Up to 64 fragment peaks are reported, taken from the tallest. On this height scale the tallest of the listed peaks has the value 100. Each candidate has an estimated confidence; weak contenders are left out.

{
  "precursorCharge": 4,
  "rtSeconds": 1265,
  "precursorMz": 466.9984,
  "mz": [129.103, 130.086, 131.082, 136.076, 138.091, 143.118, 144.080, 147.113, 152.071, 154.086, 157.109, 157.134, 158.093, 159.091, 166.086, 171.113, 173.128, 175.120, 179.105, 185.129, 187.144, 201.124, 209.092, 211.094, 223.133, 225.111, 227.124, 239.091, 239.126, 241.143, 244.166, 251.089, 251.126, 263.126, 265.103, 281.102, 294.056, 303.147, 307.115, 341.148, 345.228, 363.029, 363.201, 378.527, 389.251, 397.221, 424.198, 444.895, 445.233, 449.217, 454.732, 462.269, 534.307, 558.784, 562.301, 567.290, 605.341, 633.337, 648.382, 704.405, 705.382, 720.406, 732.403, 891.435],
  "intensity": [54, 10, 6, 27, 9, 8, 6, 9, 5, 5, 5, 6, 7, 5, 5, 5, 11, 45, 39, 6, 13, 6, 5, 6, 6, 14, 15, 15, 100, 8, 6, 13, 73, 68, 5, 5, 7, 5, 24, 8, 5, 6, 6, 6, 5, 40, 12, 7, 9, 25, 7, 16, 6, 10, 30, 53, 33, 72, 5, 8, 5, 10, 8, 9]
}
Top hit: RYELAVPQDYREAVR
Probability correct: 0.99
Next best: none in contention
Modifications: none; Calculated monoisotopic mass: 1863.9591 Da; Matched intensity: 39%; Bonds covered: 8 of 14; Protein's organism: Nitrospira moscoviensis; Observed mass: 1863.964 Da; Order not fixed by the main ion series: R1-E3, P7-Q8, Y10-E12, A13-V14
Fragment ions:
136.076: imm(Y)
157.109: y1-H2O
158.093: y1-NH3
175.120: y1
225.111: b3^2
303.147: b2-NH3
341.148: internal PQD
345.228: y3
378.527: y9^3
397.221: y6^2
449.217: b3
454.732: y7^2
534.307: a4
558.784: y9-NH3^2
562.301: b4
567.290: y9^2
605.341: a5
633.337: b5
732.403: b6
891.435: y7-NH3

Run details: The sample was sourced from Nitrospira moscoviensis. Soluble proteins: bead/sonication lysis, TCA precipitation, urea, DTT/IAM, trypsin, high pH RP fractionation (8 fractions). Membranes: French press, ultracentrifugation, DDM solubilisation, LysC/trypsin/chymotrypsin digests, Oasis HLB. Nano-LC DDA on Q Exactive Plus, duplicate injections. Sample details: strain: M-1; genome: NZ_CP011801.1; material: cells; medium: NOB mineral salts medium with nitrite; setting: membrane bioreactor, steady state; extract: membrane protein fraction (DDM solubilised). Digestion was done with trypsin.